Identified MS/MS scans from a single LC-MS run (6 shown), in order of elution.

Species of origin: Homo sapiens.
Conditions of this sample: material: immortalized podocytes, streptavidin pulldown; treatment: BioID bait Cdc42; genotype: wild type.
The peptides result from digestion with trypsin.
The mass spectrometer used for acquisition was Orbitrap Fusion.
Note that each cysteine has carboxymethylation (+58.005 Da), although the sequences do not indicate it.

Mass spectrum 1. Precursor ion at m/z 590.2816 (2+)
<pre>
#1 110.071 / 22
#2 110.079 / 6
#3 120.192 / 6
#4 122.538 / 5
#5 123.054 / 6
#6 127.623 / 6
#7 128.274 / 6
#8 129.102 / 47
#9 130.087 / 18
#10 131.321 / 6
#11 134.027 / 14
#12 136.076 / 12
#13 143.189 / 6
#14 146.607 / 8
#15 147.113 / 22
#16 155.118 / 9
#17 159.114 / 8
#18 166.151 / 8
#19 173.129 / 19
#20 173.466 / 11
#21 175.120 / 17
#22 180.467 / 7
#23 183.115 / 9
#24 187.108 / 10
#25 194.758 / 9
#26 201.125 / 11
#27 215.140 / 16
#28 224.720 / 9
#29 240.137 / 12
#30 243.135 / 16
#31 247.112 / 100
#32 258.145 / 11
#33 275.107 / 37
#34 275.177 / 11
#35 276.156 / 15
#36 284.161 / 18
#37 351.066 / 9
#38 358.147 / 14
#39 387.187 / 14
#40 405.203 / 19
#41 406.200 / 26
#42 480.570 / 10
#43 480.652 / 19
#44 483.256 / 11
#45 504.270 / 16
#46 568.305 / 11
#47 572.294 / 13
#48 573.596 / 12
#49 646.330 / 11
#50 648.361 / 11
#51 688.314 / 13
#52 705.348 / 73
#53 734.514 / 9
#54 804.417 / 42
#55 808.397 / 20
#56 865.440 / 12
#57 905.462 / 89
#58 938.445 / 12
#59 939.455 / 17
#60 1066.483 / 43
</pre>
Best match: LCTVNSVEEK (very strong, 99%)
Peak assignments: 147.113: y1 | 276.156: y2 | 405.203: y3 | 504.270: y4 | 705.348: y6 | 804.417: y7 | 905.462: y8 | 1066.483: y9 | 275.107: b2 | 129.102: y1-H2O | 130.087: y1-NH3 | 258.145: y2-H2O | 387.187: y3-H2O | 688.314: y6-NH3 | 358.147: b3-H2O | 247.112: a2 | 159.114: internal SV-CO | 173.129: internal TV-CO | 183.115: internal TV-H2O | 187.108: internal SV | 201.125: internal TV

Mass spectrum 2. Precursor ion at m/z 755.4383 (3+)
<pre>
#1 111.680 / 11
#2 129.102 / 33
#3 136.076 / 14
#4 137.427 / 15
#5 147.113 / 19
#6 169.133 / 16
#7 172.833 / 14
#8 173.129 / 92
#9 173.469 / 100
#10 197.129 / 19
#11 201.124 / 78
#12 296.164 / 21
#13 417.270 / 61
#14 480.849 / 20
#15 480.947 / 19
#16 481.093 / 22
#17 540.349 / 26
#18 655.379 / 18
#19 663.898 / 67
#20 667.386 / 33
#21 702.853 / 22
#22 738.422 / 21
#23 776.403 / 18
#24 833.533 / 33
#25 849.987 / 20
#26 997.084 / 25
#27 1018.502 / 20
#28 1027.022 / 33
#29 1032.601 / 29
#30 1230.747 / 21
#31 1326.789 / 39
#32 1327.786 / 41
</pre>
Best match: TVAPVVTQAAPPTPTPPVPPAKK (strong, 90%)
Peak assignments: 147.113: y1 | 540.349: y5 | 833.533: y8 | 417.270: y8²⁺ | 1326.789: y13 | 663.898: y13²⁺ | 997.084: y20²⁺ | 1032.601: y21²⁺ | 201.124: b2 | 129.102: y1-H2O | 655.379: y13-NH3²⁺ | 173.129: a2 | 169.133: internal PV-CO | 197.129: internal PV | 296.164: internal PPT | 1327.786: y13 iso1

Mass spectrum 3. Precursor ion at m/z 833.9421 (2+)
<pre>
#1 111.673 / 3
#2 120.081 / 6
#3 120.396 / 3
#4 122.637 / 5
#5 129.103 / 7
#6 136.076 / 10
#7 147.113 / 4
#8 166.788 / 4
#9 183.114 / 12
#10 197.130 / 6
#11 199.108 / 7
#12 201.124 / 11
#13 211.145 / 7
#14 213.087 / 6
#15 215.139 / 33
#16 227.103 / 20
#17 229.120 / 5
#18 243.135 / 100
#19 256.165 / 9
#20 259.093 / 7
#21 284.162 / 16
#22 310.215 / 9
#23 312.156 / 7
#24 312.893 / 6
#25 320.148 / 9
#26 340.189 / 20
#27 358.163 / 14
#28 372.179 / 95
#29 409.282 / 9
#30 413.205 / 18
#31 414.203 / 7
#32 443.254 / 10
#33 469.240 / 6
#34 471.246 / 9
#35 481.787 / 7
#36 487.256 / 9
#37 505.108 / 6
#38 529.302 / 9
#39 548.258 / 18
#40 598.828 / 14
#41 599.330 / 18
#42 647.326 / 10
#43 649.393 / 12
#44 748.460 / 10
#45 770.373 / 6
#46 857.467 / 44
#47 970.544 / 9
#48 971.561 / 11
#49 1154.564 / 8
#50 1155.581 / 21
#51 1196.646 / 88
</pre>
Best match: IEDLSQQVHKAAAEK (strong, 90%)
Peak assignments: 147.113: y1 | 1196.646: y11 | 598.828: y11²⁺ | 243.135: b2 | 358.163: b3 | 471.246: b4 | 129.103: y1-H2O | 215.139: a2 | 443.254: a4 | 599.330: y11²⁺ iso1

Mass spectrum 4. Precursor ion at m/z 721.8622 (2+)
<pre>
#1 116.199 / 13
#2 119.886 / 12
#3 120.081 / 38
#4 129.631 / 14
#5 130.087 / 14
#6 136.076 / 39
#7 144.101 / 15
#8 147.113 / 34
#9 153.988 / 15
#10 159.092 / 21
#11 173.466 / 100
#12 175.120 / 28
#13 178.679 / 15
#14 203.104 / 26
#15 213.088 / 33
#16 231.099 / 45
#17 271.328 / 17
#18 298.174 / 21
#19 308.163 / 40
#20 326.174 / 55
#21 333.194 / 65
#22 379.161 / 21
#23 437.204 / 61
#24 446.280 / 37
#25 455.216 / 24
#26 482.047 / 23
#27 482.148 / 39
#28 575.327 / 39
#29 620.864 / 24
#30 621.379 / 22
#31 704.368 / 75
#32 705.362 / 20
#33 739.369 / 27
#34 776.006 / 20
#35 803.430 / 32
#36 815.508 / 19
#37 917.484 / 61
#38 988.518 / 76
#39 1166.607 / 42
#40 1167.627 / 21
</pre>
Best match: (pyro)-QLTEANVEEIWK (very strong, 99%)
Peak assignments: 147.113: y1 | 333.194: y2 | 446.280: y3 | 575.327: y4 | 704.368: y5 | 803.430: y6 | 917.484: y7 | 988.518: y8 | 326.174: b3 | 455.216: b4 | 739.369: b7 | 130.087: y1-NH3 | 308.163: b3-H2O | 437.204: b4-H2O | 298.174: a3 | 203.104: internal TE-CO | 213.088: internal TE-H2O | 231.099: internal TE | 159.092: immonium W

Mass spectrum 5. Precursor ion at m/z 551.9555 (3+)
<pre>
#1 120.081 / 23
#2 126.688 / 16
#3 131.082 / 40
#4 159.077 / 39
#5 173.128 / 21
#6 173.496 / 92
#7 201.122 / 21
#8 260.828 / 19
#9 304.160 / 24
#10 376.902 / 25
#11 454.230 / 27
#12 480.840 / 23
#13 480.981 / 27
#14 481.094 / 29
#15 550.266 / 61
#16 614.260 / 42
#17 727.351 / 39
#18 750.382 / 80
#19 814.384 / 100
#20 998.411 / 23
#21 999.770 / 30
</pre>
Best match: SAELAAALLSIYM(ox)ER (strong, 90%)
Peak assignments: 304.160: y2 | 614.260: y4 | 727.351: y5 | 814.384: y6 | 159.077: b2 | 550.266: y4-CH4SO | 750.382: y6-CH4SO | 454.230: b5-H2O | 131.082: a2

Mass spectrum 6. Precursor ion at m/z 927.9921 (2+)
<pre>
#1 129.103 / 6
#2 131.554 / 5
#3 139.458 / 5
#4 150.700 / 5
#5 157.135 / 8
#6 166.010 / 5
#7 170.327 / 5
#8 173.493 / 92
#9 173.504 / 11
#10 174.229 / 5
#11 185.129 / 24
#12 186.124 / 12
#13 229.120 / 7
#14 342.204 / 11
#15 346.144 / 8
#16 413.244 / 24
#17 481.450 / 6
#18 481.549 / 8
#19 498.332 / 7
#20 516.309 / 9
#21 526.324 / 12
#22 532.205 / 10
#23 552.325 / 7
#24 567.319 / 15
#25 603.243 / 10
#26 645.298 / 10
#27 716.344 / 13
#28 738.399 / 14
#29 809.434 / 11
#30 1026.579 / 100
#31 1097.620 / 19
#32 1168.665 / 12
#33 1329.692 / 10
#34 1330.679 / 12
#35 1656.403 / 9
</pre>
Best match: ALLDLCAAPGGWLQVAAK (strong, 90%)
Peak assignments: 516.309: y5 | 1026.579: y10 | 1097.620: y11 | 1168.665: y12 | 1329.692: y13 | 185.129: b2 | 413.244: b4 | 526.324: b5 | 129.103: y1-H2O | 157.135: a2 | 498.332: a5 | 342.204: internal LLD | 346.144: internal LCA